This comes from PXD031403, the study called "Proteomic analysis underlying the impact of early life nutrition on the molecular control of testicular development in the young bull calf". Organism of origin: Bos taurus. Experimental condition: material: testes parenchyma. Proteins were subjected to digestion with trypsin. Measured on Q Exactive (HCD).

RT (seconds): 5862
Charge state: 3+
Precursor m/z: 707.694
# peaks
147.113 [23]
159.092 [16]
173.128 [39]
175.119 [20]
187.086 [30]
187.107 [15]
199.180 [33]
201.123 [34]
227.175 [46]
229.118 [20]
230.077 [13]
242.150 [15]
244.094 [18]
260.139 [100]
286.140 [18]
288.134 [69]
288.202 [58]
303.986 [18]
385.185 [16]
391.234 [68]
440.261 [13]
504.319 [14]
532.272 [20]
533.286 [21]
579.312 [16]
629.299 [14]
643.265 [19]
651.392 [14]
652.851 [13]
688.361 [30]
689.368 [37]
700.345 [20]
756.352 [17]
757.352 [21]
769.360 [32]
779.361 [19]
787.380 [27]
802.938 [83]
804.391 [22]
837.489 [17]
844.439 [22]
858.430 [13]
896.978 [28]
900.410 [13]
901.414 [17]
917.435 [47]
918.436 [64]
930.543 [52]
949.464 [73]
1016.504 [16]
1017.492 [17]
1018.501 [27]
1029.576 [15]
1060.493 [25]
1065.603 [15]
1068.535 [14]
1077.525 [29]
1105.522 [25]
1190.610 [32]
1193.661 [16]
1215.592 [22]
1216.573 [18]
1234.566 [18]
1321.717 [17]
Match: TWNDPSVQQDIK(cm)FLPFK
Confidence: likely, 75%
Observed mass: 2120.060 Da
Marked peaks: 260.139 a2, 802.938 y13++, 288.134 b2, 391.234 y3, 147.113 y1, 1321.717 y10, 837.489 y6, 1193.661 y9, 159.092 W immonium, 1065.603 y8, 504.319 y4, 651.392 y5, 652.851 y10-NH3++